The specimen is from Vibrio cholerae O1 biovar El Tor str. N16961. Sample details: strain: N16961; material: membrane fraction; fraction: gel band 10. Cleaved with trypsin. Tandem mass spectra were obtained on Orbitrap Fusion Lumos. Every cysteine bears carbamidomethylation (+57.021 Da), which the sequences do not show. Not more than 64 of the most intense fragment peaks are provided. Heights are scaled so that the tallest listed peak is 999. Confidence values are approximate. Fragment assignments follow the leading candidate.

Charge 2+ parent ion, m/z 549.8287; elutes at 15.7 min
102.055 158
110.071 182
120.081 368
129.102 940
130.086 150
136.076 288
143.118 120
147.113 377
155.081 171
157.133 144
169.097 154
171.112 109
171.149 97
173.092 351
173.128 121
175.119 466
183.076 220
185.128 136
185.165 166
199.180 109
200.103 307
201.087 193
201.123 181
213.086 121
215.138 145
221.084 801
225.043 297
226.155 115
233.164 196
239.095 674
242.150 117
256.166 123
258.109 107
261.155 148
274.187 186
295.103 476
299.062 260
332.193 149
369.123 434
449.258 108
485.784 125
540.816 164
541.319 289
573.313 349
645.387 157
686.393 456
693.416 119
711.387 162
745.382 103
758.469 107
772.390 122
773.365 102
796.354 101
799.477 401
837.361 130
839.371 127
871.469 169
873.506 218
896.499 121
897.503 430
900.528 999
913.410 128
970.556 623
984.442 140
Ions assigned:
m/z 147.113: y1 +K
m/z 261.155: y3 +GG
m/z 332.193: y4 +A
m/z 645.387: y7 +TLV
m/z 758.469: y8 +I
m/z 873.506: y9 +D
m/z 970.556: y10 +P
m/z 485.784: y10^2+
m/z 226.155: b2 +KP
m/z 129.102: y1-18
m/z 130.086: y1-17
m/z 541.319: precursor-17^2+
Assignment: KPDITLVAGGK
Reliability: near certain
Modified residues: none; Formula: C49H87N13O15; Explained intensity: 21%; Bond coverage: 7 of 10; Protein: Cell division protein FtsZ (ftsZ, Q9KPH1); Position in protein: 321-331; Organism: Vibrio cholerae; Observed mass: 1097.643 Da